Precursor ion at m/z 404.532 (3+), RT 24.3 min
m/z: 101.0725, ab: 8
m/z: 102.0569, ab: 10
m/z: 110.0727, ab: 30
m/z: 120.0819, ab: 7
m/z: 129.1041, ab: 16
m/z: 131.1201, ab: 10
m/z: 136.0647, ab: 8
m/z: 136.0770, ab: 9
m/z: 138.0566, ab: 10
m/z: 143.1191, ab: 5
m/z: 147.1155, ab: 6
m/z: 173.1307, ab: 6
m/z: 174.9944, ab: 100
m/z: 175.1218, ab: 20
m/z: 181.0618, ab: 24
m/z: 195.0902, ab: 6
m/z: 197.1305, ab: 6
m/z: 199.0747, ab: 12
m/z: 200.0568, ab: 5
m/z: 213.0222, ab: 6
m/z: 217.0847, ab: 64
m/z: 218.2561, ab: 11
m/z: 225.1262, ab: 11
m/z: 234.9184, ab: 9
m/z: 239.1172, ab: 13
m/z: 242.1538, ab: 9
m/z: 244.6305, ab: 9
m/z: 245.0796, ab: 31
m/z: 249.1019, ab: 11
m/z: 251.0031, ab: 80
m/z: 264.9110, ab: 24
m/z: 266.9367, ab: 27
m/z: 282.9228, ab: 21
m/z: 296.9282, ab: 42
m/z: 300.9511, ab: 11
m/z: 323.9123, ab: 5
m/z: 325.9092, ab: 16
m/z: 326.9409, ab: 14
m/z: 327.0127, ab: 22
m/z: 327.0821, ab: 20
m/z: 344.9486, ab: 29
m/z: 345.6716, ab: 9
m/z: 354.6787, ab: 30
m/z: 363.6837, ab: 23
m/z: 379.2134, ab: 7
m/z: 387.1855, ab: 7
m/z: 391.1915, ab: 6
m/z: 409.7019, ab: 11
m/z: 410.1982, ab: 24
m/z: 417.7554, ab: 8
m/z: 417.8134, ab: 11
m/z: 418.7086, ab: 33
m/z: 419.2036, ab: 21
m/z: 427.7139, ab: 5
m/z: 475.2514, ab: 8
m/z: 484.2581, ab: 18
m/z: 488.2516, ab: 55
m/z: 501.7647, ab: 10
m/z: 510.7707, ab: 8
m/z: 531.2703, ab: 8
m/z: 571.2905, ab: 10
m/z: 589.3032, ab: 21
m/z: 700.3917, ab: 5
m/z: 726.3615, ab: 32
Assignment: DELQHTPSER - very strong
PTMs: none
Theoretical neutral mass: 1210.5578 Da
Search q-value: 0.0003
Neutral mass: 1210.574 Da
Order not shown by the fragments: D1-E2, P7-E9
Peak identities: 175.1218 y1 +R, 488.2516 y4 +PSE, 244.6305 y4^2, 589.3032 y5 +T, 726.3615 y6 +H, 363.6837 y6^2, 427.7139 y7^2 +Q, 484.2581 y8^2 +L, 245.0796 b2 +DE, 571.2905 y5-H2O, 354.6787 y6-H2O^2, 418.7086 y7-H2O^2, 419.2036 y7-NH3^2, 475.2514 y8-H2O^2, 217.0847 a2, 379.2134 int LQH, 101.0725 immonium Q, 102.0569 immonium E, 110.0727 immonium H

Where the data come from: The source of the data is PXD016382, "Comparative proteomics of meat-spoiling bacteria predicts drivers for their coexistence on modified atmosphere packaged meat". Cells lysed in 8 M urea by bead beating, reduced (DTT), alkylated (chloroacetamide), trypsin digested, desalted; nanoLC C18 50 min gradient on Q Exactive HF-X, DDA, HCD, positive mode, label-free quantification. Sample details: material: bacterial cells; medium: meat simulation medium; time: exponential growth phase. Enzymatic digestion was performed using trypsin. Tandem mass spectra were obtained on Q Exactive HF-X by means of HCD fragmentation.